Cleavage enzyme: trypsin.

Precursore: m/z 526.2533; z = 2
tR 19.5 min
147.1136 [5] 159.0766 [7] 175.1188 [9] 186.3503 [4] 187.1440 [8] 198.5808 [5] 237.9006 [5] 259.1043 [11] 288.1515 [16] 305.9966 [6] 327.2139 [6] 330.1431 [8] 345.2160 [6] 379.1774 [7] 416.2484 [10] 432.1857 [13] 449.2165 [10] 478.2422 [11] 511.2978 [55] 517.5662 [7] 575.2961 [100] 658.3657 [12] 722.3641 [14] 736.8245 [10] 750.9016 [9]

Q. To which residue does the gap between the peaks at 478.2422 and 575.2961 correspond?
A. Gap 97.0539: proline (P), residue mass 97.0528.

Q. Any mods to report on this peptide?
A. Yes. To report: oxidation on M8.

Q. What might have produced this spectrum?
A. ASGNFPVM[Oxidation]GR
P(correct): 0.99
Next best: n/a

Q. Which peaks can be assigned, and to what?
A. 159.08 [b2], 175.12 [y1], 259.10 [int SGN], 288.15 [y5 2+], 330.14 [b4], 379.18 [y3], 478.24 [y4], 511.30 [y5-CH4SO], 575.30 [y5], 658.37 [y6-CH4SO], 722.36 [y6]